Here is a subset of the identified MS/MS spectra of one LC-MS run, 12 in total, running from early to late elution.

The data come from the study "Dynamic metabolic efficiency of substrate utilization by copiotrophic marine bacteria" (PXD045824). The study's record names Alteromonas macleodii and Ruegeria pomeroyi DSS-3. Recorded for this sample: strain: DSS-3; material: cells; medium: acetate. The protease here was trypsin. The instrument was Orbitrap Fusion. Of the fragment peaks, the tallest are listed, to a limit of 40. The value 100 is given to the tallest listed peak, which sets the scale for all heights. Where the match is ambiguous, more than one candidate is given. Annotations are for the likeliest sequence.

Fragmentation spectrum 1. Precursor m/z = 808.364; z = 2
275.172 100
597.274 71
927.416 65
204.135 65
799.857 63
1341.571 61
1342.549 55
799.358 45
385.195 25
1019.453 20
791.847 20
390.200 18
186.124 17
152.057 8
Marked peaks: 186.124 y(2)-H2O | 204.135 y(2) | 275.172 y(3) | 385.195 b(5) | 390.200 y(4) | 597.274 b(7) | 799.358 b(9) | 799.857 precursor-NH3++ | 927.416 b(10) | 1019.453 y(11) | 1341.571 b(15)
Match: GGGGRPDMAQGGGQDAGK
Estimated confidence: 0.90

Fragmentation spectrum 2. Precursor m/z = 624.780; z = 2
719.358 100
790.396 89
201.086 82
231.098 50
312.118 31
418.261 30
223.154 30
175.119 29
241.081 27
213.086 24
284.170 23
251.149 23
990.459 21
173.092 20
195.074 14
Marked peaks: 173.092 internal EA-CO | 201.086 internal EA | 231.098 a(2) | 241.081 b(2)-H2O | 312.118 b(3)-H2O | 418.261 y(4) | 719.358 y(7) | 790.396 y(8) | 990.459 y(10)
Match: EEAEAGEDTGLK
Estimated confidence: 0.90

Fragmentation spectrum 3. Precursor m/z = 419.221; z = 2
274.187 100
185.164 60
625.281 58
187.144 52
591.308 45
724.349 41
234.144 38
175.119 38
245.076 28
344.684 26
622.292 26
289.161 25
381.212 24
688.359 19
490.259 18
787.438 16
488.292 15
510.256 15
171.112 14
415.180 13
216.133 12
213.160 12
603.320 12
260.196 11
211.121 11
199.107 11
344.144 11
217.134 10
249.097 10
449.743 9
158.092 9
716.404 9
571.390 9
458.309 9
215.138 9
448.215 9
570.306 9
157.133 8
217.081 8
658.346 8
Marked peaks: 185.164 a(2) | 213.160 b(2) | 216.133 y(2)-H2O | 234.144 y(2) | 344.144 internal VDE | 381.212 y(3) | 510.256 y(4) | 625.281 y(5) | 724.349 y(6)
Match: IVDEFSK
Estimated confidence: 0.99

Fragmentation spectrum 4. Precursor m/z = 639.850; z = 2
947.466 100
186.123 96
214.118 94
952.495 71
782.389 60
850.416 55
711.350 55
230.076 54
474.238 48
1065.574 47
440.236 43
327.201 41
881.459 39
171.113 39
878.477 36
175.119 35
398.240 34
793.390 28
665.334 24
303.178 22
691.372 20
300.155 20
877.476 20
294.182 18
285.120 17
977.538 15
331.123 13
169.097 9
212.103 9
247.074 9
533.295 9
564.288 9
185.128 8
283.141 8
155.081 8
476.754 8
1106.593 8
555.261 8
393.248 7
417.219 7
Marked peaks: 171.113 internal AV | 175.119 y(1) | 185.128 internal IA | 186.123 a(2) | 214.118 b(2) | 303.178 y(3) | 327.201 b(3) | 398.240 b(4) | 440.236 y(4) | 476.754 y(10)++ | 533.295 y(11)++ | 555.261 y(5) | 711.350 y(7) | 782.389 y(8) | 881.459 y(9) | 952.495 y(10) | 1065.574 y(11)
Match: NVIAVAGVDHAGR
Estimated confidence: 0.99
Another precursor seems to contribute: DNTPGGATFNGAR (2+), giving 230.076 b(2) | 331.123 b(3) | 417.219 y(4) | 564.288 y(5) | 665.334 y(6) | 793.390 y(8) | 850.416 y(9) | 947.466 y(10)

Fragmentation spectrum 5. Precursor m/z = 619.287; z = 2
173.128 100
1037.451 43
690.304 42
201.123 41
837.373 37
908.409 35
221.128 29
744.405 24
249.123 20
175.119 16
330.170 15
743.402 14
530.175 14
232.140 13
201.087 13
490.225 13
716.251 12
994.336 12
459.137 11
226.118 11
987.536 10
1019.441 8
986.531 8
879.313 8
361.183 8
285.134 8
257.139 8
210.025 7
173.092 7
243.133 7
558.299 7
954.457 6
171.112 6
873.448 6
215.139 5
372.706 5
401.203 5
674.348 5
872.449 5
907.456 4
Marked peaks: 173.092 internal EA-CO | 173.128 a(2) | 175.119 y(1) | 201.087 internal EA | 201.123 b(2) | 215.139 internal IE-CO | 232.140 y(2) | 243.133 internal IE | 330.170 b(3) | 361.183 y(3) | 401.203 b(4) | 490.225 y(4) | 690.304 y(6) | 837.373 y(7) | 908.409 y(8) | 1019.441 y(9)-H2O | 1037.451 y(9)
Match: SIEAFAEEEGR
Estimated confidence: 0.99

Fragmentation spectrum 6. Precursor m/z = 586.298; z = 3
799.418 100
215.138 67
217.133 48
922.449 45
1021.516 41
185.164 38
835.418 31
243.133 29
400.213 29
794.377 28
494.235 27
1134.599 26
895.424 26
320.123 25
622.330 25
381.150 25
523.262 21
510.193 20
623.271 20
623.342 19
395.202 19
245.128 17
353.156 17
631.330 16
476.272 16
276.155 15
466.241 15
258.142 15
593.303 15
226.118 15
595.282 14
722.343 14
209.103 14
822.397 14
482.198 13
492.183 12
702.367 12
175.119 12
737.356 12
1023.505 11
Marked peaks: 215.138 a(2) | 243.133 b(2) | 258.142 y(2)-H2O | 276.155 y(2) | 381.150 internal GDAH | 476.272 y(4) | 595.282 a(6) | 623.271 b(6) | 623.342 y(5) | 822.397 y(15)++ | 835.418 b(8) | 922.449 b(9) | 1021.516 y(9) | 1134.599 y(10)
Match: IEGDAHLVSPDFSLEK
Estimated confidence: 0.99
Another precursor seems to contribute: GAPFPAWAQAR (2+), giving 175.119 y(1) | 226.118 b(3) | 631.330 y(5) | 702.367 y(6) | 799.418 y(7)

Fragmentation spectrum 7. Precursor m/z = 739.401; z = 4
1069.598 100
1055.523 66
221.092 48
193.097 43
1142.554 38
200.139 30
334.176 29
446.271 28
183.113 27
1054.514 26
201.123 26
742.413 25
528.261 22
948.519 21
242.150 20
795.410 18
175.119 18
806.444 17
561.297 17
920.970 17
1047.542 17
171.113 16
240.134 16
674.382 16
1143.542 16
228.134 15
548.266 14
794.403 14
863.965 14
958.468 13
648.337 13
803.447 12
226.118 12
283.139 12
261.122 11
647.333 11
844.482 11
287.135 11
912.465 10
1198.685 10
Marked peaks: 175.119 y(1) | 200.139 a(2) | 228.134 b(2) | 287.135 internal SAQ | 446.271 y(4) | 561.297 y(5) | 674.382 y(6) | 742.413 y(14)++ | 806.444 y(16)++ | 844.482 y(8) | 912.465 y(18)-NH3++ | 920.970 y(18)++ | 1069.598 y(10)
Match: QVNGKPLTYLDNGASAQKPQAVIDAVTR
Estimated confidence: 0.90
Another precursor seems to contribute: GYLSPYFVTNADK (2+), giving 221.092 b(2) | 334.176 b(3) | 548.266 y(5) | 647.333 y(6) | 794.403 y(7) | 1054.514 y(9) | 1142.554 b(10)

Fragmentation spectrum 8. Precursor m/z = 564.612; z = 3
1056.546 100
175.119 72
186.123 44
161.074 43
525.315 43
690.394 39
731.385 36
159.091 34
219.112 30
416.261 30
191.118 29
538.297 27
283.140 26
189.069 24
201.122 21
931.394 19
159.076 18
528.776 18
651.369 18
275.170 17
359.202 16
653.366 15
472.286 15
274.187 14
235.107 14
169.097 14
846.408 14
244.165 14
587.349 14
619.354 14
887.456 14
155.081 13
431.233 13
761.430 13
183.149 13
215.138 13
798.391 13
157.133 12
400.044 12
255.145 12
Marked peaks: 159.091 imm W | 161.074 a(2) | 175.119 y(1) | 189.069 b(2) | 416.261 y(3) | 528.776 y(8)++ | 731.385 y(5) | 846.408 b(8) | 1056.546 y(8)
Match: GMFDGKPLDWELQR
Estimated confidence: 0.90

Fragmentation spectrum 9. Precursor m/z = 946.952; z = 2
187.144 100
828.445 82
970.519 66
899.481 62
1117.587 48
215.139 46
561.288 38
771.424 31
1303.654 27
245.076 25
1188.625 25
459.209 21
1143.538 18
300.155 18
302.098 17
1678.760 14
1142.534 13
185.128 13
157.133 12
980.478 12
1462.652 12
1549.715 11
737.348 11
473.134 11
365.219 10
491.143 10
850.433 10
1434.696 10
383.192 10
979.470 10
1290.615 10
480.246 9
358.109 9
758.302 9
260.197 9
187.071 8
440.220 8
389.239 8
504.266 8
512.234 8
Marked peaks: 187.071 internal DA | 187.144 a(2) | 215.139 b(2) | 245.076 internal ED | 260.197 y(2) | 302.098 internal GDE | 383.192 internal PIGD | 389.239 y(3) | 459.209 b(4) | 491.143 internal EDMD | 504.266 y(4) | 512.234 internal PIGDE | 561.288 y(5) | 758.302 b(7)-H2O | 771.424 y(7) | 828.445 y(8) | 899.481 y(9) | 970.519 y(10) | 1117.587 y(11) | 1188.625 y(12) | 1303.654 y(13) | 1434.696 y(14) | 1549.715 y(15) | 1678.760 y(16)
Match: TIEDMDAFAAGPIGDEIK
Estimated confidence: 0.99
Another precursor seems to contribute: IADEGDFYEIQEDFAK (2+), giving 185.128 b(2) | 300.155 b(3) | 365.219 y(3) | 480.246 y(4) | 737.348 y(6) | 850.433 y(7) | 979.470 y(8) | 1142.534 y(9)

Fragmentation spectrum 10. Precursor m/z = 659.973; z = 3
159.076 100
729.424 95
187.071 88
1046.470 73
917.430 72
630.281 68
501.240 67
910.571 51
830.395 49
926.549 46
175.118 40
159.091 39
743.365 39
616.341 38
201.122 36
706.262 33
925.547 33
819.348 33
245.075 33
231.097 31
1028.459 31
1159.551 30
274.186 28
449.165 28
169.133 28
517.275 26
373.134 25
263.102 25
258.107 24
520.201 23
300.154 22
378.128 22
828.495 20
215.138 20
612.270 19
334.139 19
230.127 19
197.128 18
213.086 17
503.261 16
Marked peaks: 159.076 a(2) | 187.071 b(2) | 201.122 internal SL | 213.086 y(2)-H2O | 231.097 y(2) | 258.107 b(3) | 263.102 internal DF | 300.154 internal DAL | 334.139 internal ADF | 373.134 b(4) | 378.128 internal DFD | 449.165 internal ADFD | 501.240 y(4) | 520.201 b(5) | 612.270 y(5)-H2O | 630.281 y(5) | 706.262 b(7) | 743.365 y(6) | 819.348 b(8) | 830.395 y(7) | 917.430 y(8) | 1028.459 y(9)-H2O | 1046.470 y(9) | 1159.551 y(10)
Match: DAADFDALIESSLENRPD
Estimated confidence: 0.99

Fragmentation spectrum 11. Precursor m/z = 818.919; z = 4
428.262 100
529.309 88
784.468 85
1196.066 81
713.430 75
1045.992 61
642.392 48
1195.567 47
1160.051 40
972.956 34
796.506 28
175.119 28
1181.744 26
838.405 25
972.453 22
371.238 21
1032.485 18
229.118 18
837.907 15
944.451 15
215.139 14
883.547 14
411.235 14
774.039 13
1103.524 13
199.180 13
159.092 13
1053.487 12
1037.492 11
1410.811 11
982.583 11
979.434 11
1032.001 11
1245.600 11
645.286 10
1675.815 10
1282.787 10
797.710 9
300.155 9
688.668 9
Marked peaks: 175.119 y(1) | 215.139 b(2) | 229.118 internal LD | 300.155 internal LDA | 371.238 y(3) | 411.235 y(4)-NH3 | 428.262 y(4) | 529.309 y(5) | 642.392 y(6) | 645.286 internal PDGFLD | 713.430 y(7) | 784.468 y(8) | 837.907 b(16)++ | 838.405 b(16)++ isotope | 972.453 b(19)++ | 972.956 b(19)++ isotope | 1045.992 b(20)++ | 1160.051 b(22)++ | 1195.567 b(23)++ | 1196.066 b(23)++ isotope
Match: LTGLGDHLDASVTQHEPDGFLDAVAALTGPVR
Estimated confidence: 0.90

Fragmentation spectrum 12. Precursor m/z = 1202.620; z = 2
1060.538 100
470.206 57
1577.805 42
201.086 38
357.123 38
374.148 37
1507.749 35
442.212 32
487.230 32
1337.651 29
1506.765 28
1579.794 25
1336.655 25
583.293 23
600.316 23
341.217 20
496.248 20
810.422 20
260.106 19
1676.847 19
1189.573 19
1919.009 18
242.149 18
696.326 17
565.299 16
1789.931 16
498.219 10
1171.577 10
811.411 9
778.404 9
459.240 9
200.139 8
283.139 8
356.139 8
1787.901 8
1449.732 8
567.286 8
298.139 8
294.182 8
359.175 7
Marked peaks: 201.086 internal AE | 242.149 internal LQ | 260.106 b(2) | 283.139 internal PGQ | 294.182 y(2) | 341.217 internal NIL | 356.139 b(3)-H2O | 357.123 b(3)-NH3 | 359.175 internal MNI | 374.148 b(3) | 459.240 a(4) | 470.206 b(4)-NH3 | 487.230 b(4) | 496.248 internal PGQNV | 565.299 y(5) | 567.286 internal PGQNVA | 583.293 b(5)-NH3 | 600.316 b(5) | 778.404 y(7) | 810.422 b(7)-NH3 | 1060.538 y(10) | 1171.577 y(11)-H2O | 1189.573 y(11) | 1336.655 y(12) | 1337.651 y(12) isotope | 1449.732 y(13) | 1506.765 y(14) | 1577.805 y(15) | 1676.847 y(16) | 1787.901 y(17)-NH3
Match: QMNILQVAGLFEPGQNVAEAFK
Estimated confidence: 0.99